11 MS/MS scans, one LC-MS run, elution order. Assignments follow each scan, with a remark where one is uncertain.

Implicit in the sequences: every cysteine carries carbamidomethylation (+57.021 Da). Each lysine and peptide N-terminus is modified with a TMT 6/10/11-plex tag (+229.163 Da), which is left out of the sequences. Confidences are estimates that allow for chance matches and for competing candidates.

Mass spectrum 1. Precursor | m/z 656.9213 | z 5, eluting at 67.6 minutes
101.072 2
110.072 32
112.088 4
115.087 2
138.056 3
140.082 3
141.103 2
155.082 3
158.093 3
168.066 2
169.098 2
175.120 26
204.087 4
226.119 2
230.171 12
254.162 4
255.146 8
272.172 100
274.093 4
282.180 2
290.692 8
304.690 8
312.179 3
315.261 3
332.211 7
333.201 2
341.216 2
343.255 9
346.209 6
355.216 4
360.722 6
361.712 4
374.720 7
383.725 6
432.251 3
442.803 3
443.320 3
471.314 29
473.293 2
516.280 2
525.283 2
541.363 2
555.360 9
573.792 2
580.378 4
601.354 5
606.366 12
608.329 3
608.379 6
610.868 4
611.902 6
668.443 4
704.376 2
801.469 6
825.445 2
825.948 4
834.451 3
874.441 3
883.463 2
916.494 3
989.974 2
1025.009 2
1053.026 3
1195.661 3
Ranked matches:
1. LQHT(ph)GPADDGATRS(ph)PSIDSIQKDPR (prob. 30%)
2. LQHTGPADDGATRS(ph)PS(ph)IDSIQKDPR (prob. 15%)
3. LQHTGPADDGATRS(ph)PSIDS(ph)IQKDPR (prob. 10%)
4. LQHT(ph)GPADDGATRSPS(ph)IDSIQKDPR (prob. 10%)
Fragment ions for the leading candidate:
101.072 2 Q immonium
110.072 32 H immonium
112.088 4 R-NH3 immonium
115.087 2 unassigned
138.056 3 unassigned
140.082 3 unassigned
141.103 2 int PA-CO
155.082 3 int GP
158.093 3 y1-NH3
168.066 2 unassigned
169.098 2 int PA
175.120 26 y1
204.087 4 unassigned
226.119 2 int GPA
230.171 12 tag ion
254.162 4 y2-H2O
255.146 8 y2-NH3
272.172 100 y2
274.093 4 unassigned
282.180 2 unassigned
290.692 8 unassigned
304.690 8 b3++
312.179 3 unassigned
315.261 3 a1
332.211 7 unassigned
333.201 2 unassigned
341.216 2 unassigned
343.255 9 b1
346.209 6 b4-H3PO4++
355.216 4 unassigned
360.722 6 unassigned
361.712 4 unassigned
374.720 7 b5-H3PO4++
383.725 6 unassigned
432.251 3 unassigned
442.803 3 unassigned
443.320 3 a2
471.314 29 b2
473.293 2 int KD
516.280 2 b8-H3PO4++
525.283 2 unassigned
541.363 2 unassigned
555.360 9 unassigned
573.792 2 b9-H3PO4++
580.378 4 a3
601.354 5 int QKD
606.366 12 unassigned
608.329 3 unassigned
608.379 6 b3
610.868 4 unassigned
611.902 6 unassigned
668.443 4 unassigned
704.376 2 unassigned
801.469 6 unassigned
825.445 2 unassigned
825.948 4 unassigned
834.451 3 unassigned
874.441 3 unassigned
883.463 2 unassigned
916.494 3 unassigned
989.974 2 unassigned
1025.009 2 unassigned
1053.026 3 unassigned
1195.661 3 unassigned

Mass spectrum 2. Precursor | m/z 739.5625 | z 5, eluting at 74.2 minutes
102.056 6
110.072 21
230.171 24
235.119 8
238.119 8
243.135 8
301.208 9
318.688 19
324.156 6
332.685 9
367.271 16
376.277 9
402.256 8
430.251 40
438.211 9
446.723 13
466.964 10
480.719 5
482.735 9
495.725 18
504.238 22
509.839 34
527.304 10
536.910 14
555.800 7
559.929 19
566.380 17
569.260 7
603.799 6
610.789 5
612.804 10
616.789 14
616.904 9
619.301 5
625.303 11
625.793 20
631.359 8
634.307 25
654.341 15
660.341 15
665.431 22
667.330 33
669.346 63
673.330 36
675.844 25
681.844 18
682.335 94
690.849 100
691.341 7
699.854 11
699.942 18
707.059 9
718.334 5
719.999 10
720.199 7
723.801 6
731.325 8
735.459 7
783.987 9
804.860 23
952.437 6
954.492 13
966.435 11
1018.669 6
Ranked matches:
1. AEPHSEDDSRDAS(ph)PPEPAS(ph)PTIGLDKK (prob. 60%)
2. AEPHS(ph)EDDSRDASPPEPAS(ph)PTIGLDKK (prob. 25%)
3. AEPHSEDDS(ph)RDASPPEPAS(ph)PTIGLDKK (prob. 10%)
Fragment ions for the leading candidate:
102.056 6 E immonium
110.072 21 H immonium
230.171 24 tag ion
235.119 8 unassigned
238.119 8 unassigned
243.135 8 unassigned
301.208 9 b1
318.688 19 unassigned
324.156 6 int PPE
332.685 9 b4++
367.271 16 y2++
376.277 9 y1
402.256 8 a2
430.251 40 b2
438.211 9 unassigned
446.723 13 unassigned
466.964 10 unassigned
480.719 5 unassigned
482.735 9 unassigned
495.725 18 unassigned
504.238 22 unassigned
509.839 34 y5++
527.304 10 b3
536.910 14 unassigned
555.800 7 unassigned
559.929 19 unassigned
566.380 17 y6++
569.260 7 unassigned
603.799 6 unassigned
610.789 5 unassigned
612.804 10 unassigned
616.789 14 unassigned
616.904 9 y7++
619.301 5 unassigned
625.303 11 unassigned
625.793 20 unassigned
631.359 8 unassigned
634.307 25 unassigned
654.341 15 unassigned
660.341 15 unassigned
665.431 22 y8++
667.330 33 unassigned
669.346 63 unassigned
673.330 36 unassigned
675.844 25 unassigned
681.844 18 unassigned
682.335 94 unassigned
690.849 100 unassigned
691.341 7 unassigned
699.854 11 unassigned
699.942 18 y9-H3PO4++
707.059 9 unassigned
718.334 5 unassigned
719.999 10 unassigned
720.199 7 unassigned
723.801 6 unassigned
731.325 8 unassigned
735.459 7 y10-H3PO4++
783.987 9 y11-H3PO4++
804.860 23 b13-H3PO4++
952.437 6 unassigned
954.492 13 unassigned
966.435 11 b16-H3PO4++
1018.669 6 y5

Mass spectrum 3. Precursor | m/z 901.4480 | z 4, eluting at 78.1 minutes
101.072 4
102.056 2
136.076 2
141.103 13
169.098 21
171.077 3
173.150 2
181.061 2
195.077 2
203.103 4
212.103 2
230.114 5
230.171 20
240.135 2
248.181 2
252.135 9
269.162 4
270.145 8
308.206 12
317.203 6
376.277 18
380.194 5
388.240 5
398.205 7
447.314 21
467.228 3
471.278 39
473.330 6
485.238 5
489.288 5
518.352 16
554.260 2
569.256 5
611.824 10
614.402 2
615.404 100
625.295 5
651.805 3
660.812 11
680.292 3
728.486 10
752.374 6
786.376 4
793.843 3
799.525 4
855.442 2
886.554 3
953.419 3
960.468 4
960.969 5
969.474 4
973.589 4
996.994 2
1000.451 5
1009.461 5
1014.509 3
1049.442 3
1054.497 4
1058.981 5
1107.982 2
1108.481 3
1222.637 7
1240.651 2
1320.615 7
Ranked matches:
1. SAT(ph)PATDGRAT(ph)PATEESTVPATQSSALPAAK (prob. 80%)
Fragment ions:
101.072 4 Q immonium
102.056 2 E immonium
136.076 2 unassigned
141.103 13 int PA-CO
169.098 21 int PA
171.077 3 unassigned
173.150 2 unassigned
181.061 2 unassigned
195.077 2 unassigned
203.103 4 unassigned
212.103 2 int TQ-H2O
230.114 5 int TQ
230.171 20 tag ion
240.135 2 int PAA
248.181 2 unassigned
252.135 9 int PAT-H2O
269.162 4 unassigned
270.145 8 int PAT
308.206 12 y4++
317.203 6 b1
376.277 18 y1
380.194 5 unassigned
388.240 5 b2
398.205 7 int PATQ
447.314 21 y2
467.228 3 unassigned
471.278 39 b3-H3PO4
473.330 6 unassigned
485.238 5 int PATQS
489.288 5 unassigned
518.352 16 y3
554.260 2 unassigned
569.256 5 b3
611.824 10 unassigned
614.402 2 unassigned
615.404 100 y4
625.295 5 unassigned
651.805 3 unassigned
660.812 11 b11-H3PO4++
680.292 3 unassigned
728.486 10 y5
752.374 6 unassigned
786.376 4 unassigned
793.843 3 b13++
799.525 4 y6
855.442 2 b7-H3PO4
886.554 3 y7
953.419 3 b7
960.468 4 unassigned
960.969 5 unassigned
969.474 4 unassigned
973.589 4 y8
996.994 2 unassigned
1000.451 5 unassigned
1009.461 5 unassigned
1014.509 3 unassigned
1049.442 3 unassigned
1054.497 4 unassigned
1058.981 5 unassigned
1107.982 2 b19-H2O++
1108.481 3 b19-NH3++
1222.637 7 unassigned
1240.651 2 unassigned
1320.615 7 b11-H3PO4

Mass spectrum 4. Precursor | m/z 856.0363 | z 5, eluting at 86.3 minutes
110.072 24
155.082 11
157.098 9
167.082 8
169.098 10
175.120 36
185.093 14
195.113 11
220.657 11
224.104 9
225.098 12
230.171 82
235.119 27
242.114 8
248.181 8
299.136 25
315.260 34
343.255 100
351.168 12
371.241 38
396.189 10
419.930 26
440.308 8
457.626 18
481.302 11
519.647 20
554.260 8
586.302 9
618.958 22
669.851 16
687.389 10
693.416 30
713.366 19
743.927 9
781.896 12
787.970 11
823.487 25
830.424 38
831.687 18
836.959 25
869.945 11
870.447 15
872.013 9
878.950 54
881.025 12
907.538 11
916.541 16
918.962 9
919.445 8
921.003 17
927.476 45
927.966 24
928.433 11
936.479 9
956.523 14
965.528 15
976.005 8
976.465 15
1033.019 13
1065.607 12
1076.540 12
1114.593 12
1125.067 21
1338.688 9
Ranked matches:
1. LPPSS(ph)PQKLADVSAPSGGPPPPHSPYSGPPSRGS(ph)PVR (prob. 55%)
2. LPPS(ph)SPQKLADVSAPSGGPPPPHSPYSGPPSRGS(ph)PVR (prob. 15%)
3. LPPSS(ph)PQKLADVSAPSGGPPPPHSPYSGPPS(ph)RGSPVR (prob. 10%)
4. LPPSS(ph)PQKLADVSAPSGGPPPPHSPYS(ph)GPPSRGSPVR (prob. 10%)
Fragment ions for the leading candidate:
110.072 24 H immonium
155.082 11 int GP
157.098 9 int PS-CO
167.082 8 int PS-H2O
169.098 10 int AP
175.120 36 y1
185.093 14 int PS
195.113 11 int PP
220.657 11 unassigned
224.104 9 int PSG-H2O
225.098 12 int HS
230.171 82 tag ion
235.119 27 int PH
242.114 8 int PSG
248.181 8 unassigned
299.136 25 int PSGG
315.260 34 a1
343.255 100 b1
351.168 12 unassigned
371.241 38 y3
396.189 10 int PSGGP
419.930 26 unassigned
440.308 8 b2
457.626 18 unassigned
481.302 11 unassigned
519.647 20 unassigned
554.260 8 y15+++
586.302 9 unassigned
618.958 22 y17+++
669.851 16 y13-H3PO4++
687.389 10 b8++
693.416 30 b5-H3PO4
713.366 19 y14-H3PO4++
743.927 9 b9++
781.896 12 y15-H3PO4++
787.970 11 b11-H3PO4++
823.487 25 unassigned
830.424 38 y16-H3PO4++
831.687 18 unassigned
836.959 25 b11++
869.945 11 unassigned
870.447 15 unassigned
872.013 9 unassigned
878.950 54 y17-H3PO4++
881.025 12 b13-H3PO4++
907.538 11 unassigned
916.541 16 b14-H3PO4++
918.962 9 unassigned
919.445 8 unassigned
921.003 17 b13-H2O++
927.476 45 y18-H3PO4++
927.966 24 unassigned
928.433 11 unassigned
936.479 9 unassigned
956.523 14 b14-H2O++
965.528 15 b14++
976.005 8 y19-H3PO4++
976.465 15 y18++
1033.019 13 y21-H3PO4++
1065.607 12 b18-H3PO4++
1076.540 12 y22-H3PO4++
1114.593 12 b18++
1125.067 21 y23-H3PO4++
1338.688 9 y13-H3PO4

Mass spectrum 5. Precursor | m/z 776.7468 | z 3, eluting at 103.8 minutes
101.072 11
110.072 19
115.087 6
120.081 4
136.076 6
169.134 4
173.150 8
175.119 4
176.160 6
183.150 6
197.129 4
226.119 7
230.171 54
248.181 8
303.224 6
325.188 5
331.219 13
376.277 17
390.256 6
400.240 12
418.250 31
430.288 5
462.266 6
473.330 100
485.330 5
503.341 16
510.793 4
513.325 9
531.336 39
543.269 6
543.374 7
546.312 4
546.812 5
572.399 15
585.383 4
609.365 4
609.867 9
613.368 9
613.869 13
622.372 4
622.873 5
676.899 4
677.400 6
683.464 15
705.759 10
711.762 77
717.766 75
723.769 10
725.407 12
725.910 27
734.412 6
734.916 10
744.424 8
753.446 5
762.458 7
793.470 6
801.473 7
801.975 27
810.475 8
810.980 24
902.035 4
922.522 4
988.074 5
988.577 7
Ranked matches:
1. TSLPPIS(ph)PGRYS(ph)PIPK (prob. 95%)
Fragment ions:
101.072 11 unassigned
110.072 19 unassigned
115.087 6 unassigned
120.081 4 unassigned
136.076 6 Y immonium
169.134 4 unassigned
173.150 8 unassigned
175.119 4 unassigned
176.160 6 unassigned
183.150 6 unassigned
197.129 4 unassigned
226.119 7 unassigned
230.171 54 tag ion
248.181 8 unassigned
303.224 6 a1
325.188 5 unassigned
331.219 13 b1
376.277 17 y1
390.256 6 a2
400.240 12 b2-H2O
418.250 31 b2
430.288 5 unassigned
462.266 6 unassigned
473.330 100 y2
485.330 5 unassigned
503.341 16 a3
510.793 4 unassigned
513.325 9 b3-H2O
531.336 39 b3
543.269 6 unassigned
543.374 7 unassigned
546.312 4 unassigned
546.812 5 unassigned
572.399 15 unassigned
585.383 4 unassigned
609.365 4 b10-H3PO4++
609.867 9 unassigned
613.368 9 y9-H3PO4++
613.869 13 y9-H3PO4++ isotope
622.372 4 unassigned
622.873 5 unassigned
676.899 4 unassigned
677.400 6 unassigned
683.464 15 y4
705.759 10 unassigned
711.762 77 unassigned
717.766 75 unassigned
723.769 10 unassigned
725.407 12 unassigned
725.910 27 unassigned
734.412 6 unassigned
734.916 10 unassigned
744.424 8 unassigned
753.446 5 unassigned
762.458 7 unassigned
793.470 6 unassigned
801.473 7 unassigned
801.975 27 unassigned
810.475 8 unassigned
810.980 24 unassigned
902.035 4 unassigned
922.522 4 unassigned
988.074 5 unassigned
988.577 7 unassigned

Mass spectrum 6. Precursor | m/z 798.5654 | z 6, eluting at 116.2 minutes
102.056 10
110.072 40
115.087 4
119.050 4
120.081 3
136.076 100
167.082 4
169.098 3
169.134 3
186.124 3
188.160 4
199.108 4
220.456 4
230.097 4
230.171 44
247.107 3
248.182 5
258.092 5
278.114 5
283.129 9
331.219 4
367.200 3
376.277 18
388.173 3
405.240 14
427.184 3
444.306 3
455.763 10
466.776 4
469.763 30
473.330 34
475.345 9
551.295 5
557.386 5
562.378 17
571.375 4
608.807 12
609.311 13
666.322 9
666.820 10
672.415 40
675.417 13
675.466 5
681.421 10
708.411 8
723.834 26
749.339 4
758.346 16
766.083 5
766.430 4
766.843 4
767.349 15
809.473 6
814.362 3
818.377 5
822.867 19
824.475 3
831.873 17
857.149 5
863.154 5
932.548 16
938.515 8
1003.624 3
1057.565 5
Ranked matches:
1. TLLDHEYDDDSEYNVDSYNM(ox)PVKDVDKELS(ph)PK (prob. 75%)
2. TLLDHEYDDDSEYNVDSY(ph)NM(ox)PVKDVDKELSPK (prob. 5%)
3. TLLDHEYDDDSEY(ph)NVDSYNM(ox)PVKDVDKELSPK (prob. 5%)
Fragment ions for the leading candidate:
102.056 10 E immonium
110.072 40 H immonium
115.087 4 unassigned
119.050 4 unassigned
120.081 3 unassigned
136.076 100 Y immonium
167.082 4 unassigned
169.098 3 unassigned
169.134 3 unassigned
186.124 3 unassigned
188.160 4 unassigned
199.108 4 unassigned
220.456 4 unassigned
230.097 4 unassigned
230.171 44 tag ion
247.107 3 unassigned
248.182 5 unassigned
258.092 5 unassigned
278.114 5 int YN
283.129 9 unassigned
331.219 4 b1
367.200 3 unassigned
376.277 18 y1
388.173 3 unassigned
405.240 14 b5++
427.184 3 unassigned
444.306 3 b2
455.763 10 unassigned
466.776 4 unassigned
469.763 30 b6++
473.330 34 y2
475.345 9 unassigned
551.295 5 b7++
557.386 5 b3
562.378 17 unassigned
571.375 4 y6-H3PO4++
608.807 12 b8++
609.311 13 b8++ isotope
666.322 9 b9++
666.820 10 b9++ isotope
672.415 40 b4
675.417 13 unassigned
675.466 5 unassigned
681.421 10 unassigned
708.411 8 unassigned
723.834 26 b10++
749.339 4 unassigned
758.346 16 b11-H2O++
766.083 5 unassigned
766.430 4 unassigned
766.843 4 unassigned
767.349 15 b11++
809.473 6 b5
814.362 3 unassigned
818.377 5 unassigned
822.867 19 b12-H2O++
824.475 3 unassigned
831.873 17 b12++
857.149 5 unassigned
863.154 5 unassigned
932.548 16 unassigned
938.515 8 b6
1003.624 3 unassigned
1057.565 5 unassigned

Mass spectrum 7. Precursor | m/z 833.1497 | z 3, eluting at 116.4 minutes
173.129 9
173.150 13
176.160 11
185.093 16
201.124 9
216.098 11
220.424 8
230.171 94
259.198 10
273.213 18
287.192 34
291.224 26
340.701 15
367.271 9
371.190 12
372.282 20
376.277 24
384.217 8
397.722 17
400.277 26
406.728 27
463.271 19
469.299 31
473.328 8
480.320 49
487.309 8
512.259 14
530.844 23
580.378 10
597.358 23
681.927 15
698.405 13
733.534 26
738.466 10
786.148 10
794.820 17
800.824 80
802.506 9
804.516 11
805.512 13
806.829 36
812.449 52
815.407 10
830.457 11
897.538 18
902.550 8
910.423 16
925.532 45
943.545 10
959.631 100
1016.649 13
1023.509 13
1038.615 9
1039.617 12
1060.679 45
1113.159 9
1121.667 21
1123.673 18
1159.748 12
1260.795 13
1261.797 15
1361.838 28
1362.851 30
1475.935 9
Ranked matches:
1. GISQT(ph)NLITTVTPEKK (prob. 80%)
2. GIS(ph)QTNLITTVTPEKK (prob. 15%)
Fragment ions for the leading candidate:
173.129 9 int IS-CO
173.150 13 unassigned
176.160 11 unassigned
185.093 16 unassigned
201.124 9 int IS
216.098 11 int SQ
220.424 8 unassigned
230.171 94 tag ion
259.198 10 a1
273.213 18 unassigned
287.192 34 b1
291.224 26 unassigned
340.701 15 unassigned
367.271 9 y2++
371.190 12 unassigned
372.282 20 a2
376.277 24 y1
384.217 8 unassigned
397.722 17 unassigned
400.277 26 b2
406.728 27 unassigned
463.271 19 unassigned
469.299 31 b3-H2O
473.328 8 unassigned
480.320 49 y4++
487.309 8 b3
512.259 14 unassigned
530.844 23 y5++
580.378 10 y6++
597.358 23 b4-H2O
681.927 15 unassigned
698.405 13 b5-H3PO4
733.534 26 y2
738.466 10 unassigned
786.148 10 unassigned
794.820 17 unassigned
800.824 80 unassigned
802.506 9 unassigned
804.516 11 unassigned
805.512 13 unassigned
806.829 36 unassigned
812.449 52 b6-H3PO4
815.407 10 unassigned
830.457 11 unassigned
897.538 18 unassigned
902.550 8 unassigned
910.423 16 b6
925.532 45 b7-H3PO4
943.545 10 unassigned
959.631 100 y4
1016.649 13 unassigned
1023.509 13 b7
1038.615 9 b8-H3PO4
1039.617 12 unassigned
1060.679 45 y5
1113.159 9 unassigned
1121.667 21 unassigned
1123.673 18 unassigned
1159.748 12 y6
1260.795 13 y7
1261.797 15 y7 isotope
1361.838 28 y8
1362.851 30 y8 isotope
1475.935 9 unassigned

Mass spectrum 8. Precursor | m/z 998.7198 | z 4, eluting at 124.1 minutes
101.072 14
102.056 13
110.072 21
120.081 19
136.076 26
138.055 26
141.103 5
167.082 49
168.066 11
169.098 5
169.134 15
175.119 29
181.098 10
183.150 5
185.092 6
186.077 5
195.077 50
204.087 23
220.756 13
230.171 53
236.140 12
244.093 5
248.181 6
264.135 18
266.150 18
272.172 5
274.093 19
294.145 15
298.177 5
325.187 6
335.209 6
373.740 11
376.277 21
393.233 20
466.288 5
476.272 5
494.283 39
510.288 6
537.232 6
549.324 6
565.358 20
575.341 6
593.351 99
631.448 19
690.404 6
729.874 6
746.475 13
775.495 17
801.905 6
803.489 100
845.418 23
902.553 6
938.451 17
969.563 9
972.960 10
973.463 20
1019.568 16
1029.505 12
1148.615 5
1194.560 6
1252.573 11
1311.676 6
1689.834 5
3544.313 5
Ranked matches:
1. YTVPLPS(ph)PVQDSENLS(ph)GESGSFYEGTDDKVR (prob. 98%)
Fragment ions:
101.072 14 Q immonium
102.056 13 E immonium
110.072 21 unassigned
120.081 19 F immonium
136.076 26 Y immonium
138.055 26 unassigned
141.103 5 unassigned
167.082 49 unassigned
168.066 11 unassigned
169.098 5 unassigned
169.134 15 unassigned
175.119 29 y1
181.098 10 unassigned
183.150 5 unassigned
185.092 6 unassigned
186.077 5 unassigned
195.077 50 unassigned
204.087 23 unassigned
220.756 13 unassigned
230.171 53 tag ion
236.140 12 unassigned
244.093 5 int QD
248.181 6 unassigned
264.135 18 unassigned
266.150 18 unassigned
272.172 5 unassigned
274.093 19 unassigned
294.145 15 unassigned
298.177 5 int TVP
325.187 6 int PVQ
335.209 6 unassigned
373.740 11 y4++
376.277 21 unassigned
393.233 20 b1
466.288 5 a2
476.272 5 b2-H2O
494.283 39 b2
510.288 6 y7++
537.232 6 unassigned
549.324 6 unassigned
565.358 20 a3
575.341 6 b3-H2O
593.351 99 b3
631.448 19 y3
690.404 6 b4
729.874 6 y10++
746.475 13 y4
775.495 17 a5
801.905 6 y12++
803.489 100 b5
845.418 23 y13++
902.553 6 unassigned
938.451 17 y15++
969.563 9 b7-H3PO4
972.960 10 y16-H3PO4++
973.463 20 y16-H3PO4++ isotope
1019.568 16 y7
1029.505 12 y17-H3PO4++
1148.615 5 y8
1194.560 6 y20-H3PO4++
1252.573 11 unassigned
1311.676 6 y9
1689.834 5 y13
3544.313 5 unassigned

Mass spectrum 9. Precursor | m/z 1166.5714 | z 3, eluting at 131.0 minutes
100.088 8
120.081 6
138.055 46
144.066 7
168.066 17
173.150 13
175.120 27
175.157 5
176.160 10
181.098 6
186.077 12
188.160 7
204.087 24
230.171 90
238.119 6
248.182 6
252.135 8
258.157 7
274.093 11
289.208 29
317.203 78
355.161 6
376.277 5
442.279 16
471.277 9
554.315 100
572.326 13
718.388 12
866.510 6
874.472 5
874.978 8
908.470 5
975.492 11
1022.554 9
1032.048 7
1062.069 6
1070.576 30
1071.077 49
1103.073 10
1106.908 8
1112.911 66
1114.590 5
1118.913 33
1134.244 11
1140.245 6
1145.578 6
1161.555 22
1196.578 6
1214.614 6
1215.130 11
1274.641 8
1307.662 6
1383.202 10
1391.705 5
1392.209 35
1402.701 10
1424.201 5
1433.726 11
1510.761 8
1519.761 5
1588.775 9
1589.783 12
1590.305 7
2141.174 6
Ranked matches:
1. SPGT(ph)PAGEGSGSPPKWQIGEQEFEALM(ox)R (prob. 50%)
2. SPGTPAGEGSGS(ph)PPKWQIGEQEFEALM(ox)R (prob. 25%)
3. SPGTPAGEGS(ph)GSPPKWQIGEQEFEALM(ox)R (prob. 15%)
Fragment ions for the leading candidate:
100.088 8 unassigned
120.081 6 F immonium
138.055 46 unassigned
144.066 7 unassigned
168.066 17 unassigned
173.150 13 unassigned
175.120 27 y1
175.157 5 unassigned
176.160 10 unassigned
181.098 6 unassigned
186.077 12 unassigned
188.160 7 unassigned
204.087 24 unassigned
230.171 90 tag ion
238.119 6 unassigned
248.182 6 unassigned
252.135 8 unassigned
258.157 7 y2-CH4SO
274.093 11 unassigned
289.208 29 a1
317.203 78 b1
355.161 6 int PAGE
376.277 5 unassigned
442.279 16 y4-CH4SO
471.277 9 b3
554.315 100 b4-H3PO4
572.326 13 unassigned
718.388 12 y6-CH4SO
866.510 6 int PPKWQ
874.472 5 b15-H3PO4++
874.978 8 b15-H3PO4++ isotope
908.470 5 b8-H3PO4
975.492 11 y8-CH4SO
1022.554 9 unassigned
1032.048 7 unassigned
1062.069 6 unassigned
1070.576 30 unassigned
1071.077 49 unassigned
1103.073 10 unassigned
1106.908 8 unassigned
1112.911 66 unassigned
1114.590 5 unassigned
1118.913 33 unassigned
1134.244 11 unassigned
1140.245 6 unassigned
1145.578 6 unassigned
1161.555 22 y10-CH4SO
1196.578 6 b12-H3PO4
1214.614 6 unassigned
1215.130 11 unassigned
1274.641 8 y11-CH4SO
1307.662 6 unassigned
1383.202 10 b23-H3PO4++
1391.705 5 unassigned
1392.209 35 unassigned
1402.701 10 y12-CH4SO
1424.201 5 unassigned
1433.726 11 unassigned
1510.761 8 unassigned
1519.761 5 unassigned
1588.775 9 b26++
1589.783 12 unassigned
1590.305 7 unassigned
2141.174 6 unassigned

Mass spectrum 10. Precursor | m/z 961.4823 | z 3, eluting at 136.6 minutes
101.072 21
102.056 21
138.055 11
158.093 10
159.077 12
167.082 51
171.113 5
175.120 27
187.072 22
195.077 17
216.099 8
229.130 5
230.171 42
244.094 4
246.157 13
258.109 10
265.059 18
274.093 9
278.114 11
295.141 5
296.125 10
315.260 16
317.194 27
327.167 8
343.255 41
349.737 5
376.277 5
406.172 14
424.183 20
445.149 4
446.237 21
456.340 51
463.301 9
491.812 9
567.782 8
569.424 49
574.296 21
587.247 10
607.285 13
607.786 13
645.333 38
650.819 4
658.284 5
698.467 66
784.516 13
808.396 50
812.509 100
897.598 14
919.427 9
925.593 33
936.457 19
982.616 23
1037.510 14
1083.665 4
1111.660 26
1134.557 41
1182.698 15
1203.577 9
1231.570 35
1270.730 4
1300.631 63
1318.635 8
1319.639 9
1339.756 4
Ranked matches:
1. ILLENLGEASSQPS(ph)PTQYAQEAAR (prob. 98%)
Fragment ions:
101.072 21 Q immonium
102.056 21 E immonium
138.055 11 unassigned
158.093 10 y1-NH3
159.077 12 int AS
167.082 51 unassigned
171.113 5 int LG
175.120 27 y1
187.072 22 int GE
195.077 17 unassigned
216.099 8 int SQ
229.130 5 y2-NH3
230.171 42 tag ion
244.094 4 int EN
246.157 13 y2
258.109 10 int QE
265.059 18 int PS(ph)
274.093 9 unassigned
278.114 11 unassigned
295.141 5 unassigned
296.125 10 unassigned
315.260 16 a1
317.194 27 y3
327.167 8 int PTQ
343.255 41 b1
349.737 5 unassigned
376.277 5 unassigned
406.172 14 unassigned
424.183 20 unassigned
445.149 4 unassigned
446.237 21 y4
456.340 51 b2
463.301 9 unassigned
491.812 9 unassigned
567.782 8 y10++
569.424 49 b3
574.296 21 y5
587.247 10 unassigned
607.285 13 unassigned
607.786 13 unassigned
645.333 38 y6
650.819 4 y12-H3PO4++
658.284 5 unassigned
698.467 66 b4
784.516 13 a5
808.396 50 y7
812.509 100 b5
897.598 14 a6
919.427 9 y8-NH3
925.593 33 b6
936.457 19 y8
982.616 23 b7
1037.510 14 y9
1083.665 4 a8
1111.660 26 b8
1134.557 41 y10
1182.698 15 b9
1203.577 9 y11-H3PO4
1231.570 35 unassigned
1270.730 4 unassigned
1300.631 63 y12-H3PO4
1318.635 8 unassigned
1319.639 9 unassigned
1339.756 4 unassigned

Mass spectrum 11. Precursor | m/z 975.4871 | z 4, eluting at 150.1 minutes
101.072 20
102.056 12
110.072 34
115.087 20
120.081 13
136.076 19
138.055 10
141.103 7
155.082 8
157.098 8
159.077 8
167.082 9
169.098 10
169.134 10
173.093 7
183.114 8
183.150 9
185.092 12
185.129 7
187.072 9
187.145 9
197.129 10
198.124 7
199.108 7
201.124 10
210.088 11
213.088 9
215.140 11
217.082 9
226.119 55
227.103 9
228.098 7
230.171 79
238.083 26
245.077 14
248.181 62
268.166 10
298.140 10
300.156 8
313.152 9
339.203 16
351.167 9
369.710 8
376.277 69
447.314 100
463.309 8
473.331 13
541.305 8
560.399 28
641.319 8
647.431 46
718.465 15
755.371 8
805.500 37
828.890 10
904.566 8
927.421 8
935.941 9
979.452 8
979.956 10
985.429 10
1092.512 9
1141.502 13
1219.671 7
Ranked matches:
1. SMS(ph)DPKPLSPTADESSRAPFQYSEGFTAK (prob. 25%)
2. S(ph)MSDPKPLSPTADESSRAPFQYSEGFTAK (prob. 20%)
3. SMSDPKPLSPTADESSRAPFQY(ph)SEGFTAK (prob. 5%)
Fragment ions for the leading candidate:
101.072 20 Q immonium
102.056 12 E immonium
110.072 34 unassigned
115.087 20 unassigned
120.081 13 F immonium
136.076 19 Y immonium
138.055 10 unassigned
141.103 7 unassigned
155.082 8 unassigned
157.098 8 unassigned
159.077 8 unassigned
167.082 9 unassigned
169.098 10 unassigned
169.134 10 unassigned
173.093 7 unassigned
183.114 8 unassigned
183.150 9 unassigned
185.092 12 unassigned
185.129 7 unassigned
187.072 9 unassigned
187.145 9 unassigned
197.129 10 unassigned
198.124 7 unassigned
199.108 7 unassigned
201.124 10 unassigned
210.088 11 unassigned
213.088 9 unassigned
215.140 11 unassigned
217.082 9 unassigned
226.119 55 unassigned
227.103 9 unassigned
228.098 7 unassigned
230.171 79 tag ion
238.083 26 unassigned
245.077 14 unassigned
248.181 62 unassigned
268.166 10 unassigned
298.140 10 unassigned
300.156 8 unassigned
313.152 9 unassigned
339.203 16 unassigned
351.167 9 unassigned
369.710 8 unassigned
376.277 69 y1
447.314 100 y2
463.309 8 unassigned
473.331 13 unassigned
541.305 8 unassigned
560.399 28 unassigned
641.319 8 b7++
647.431 46 unassigned
718.465 15 unassigned
755.371 8 unassigned
805.500 37 unassigned
828.890 10 unassigned
904.566 8 unassigned
927.421 8 unassigned
935.941 9 unassigned
979.452 8 unassigned
979.956 10 unassigned
985.429 10 unassigned
1092.512 9 unassigned
1141.502 13 unassigned
1219.671 7 unassigned

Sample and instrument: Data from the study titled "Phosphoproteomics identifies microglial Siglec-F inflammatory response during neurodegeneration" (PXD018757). Species sampled: Mus musculus. The sample: method: TMT labelled, phosphopeptide enrichment, LC-MS/MS. The protease here was trypsin. For these spectra the fragmentation method was HCD.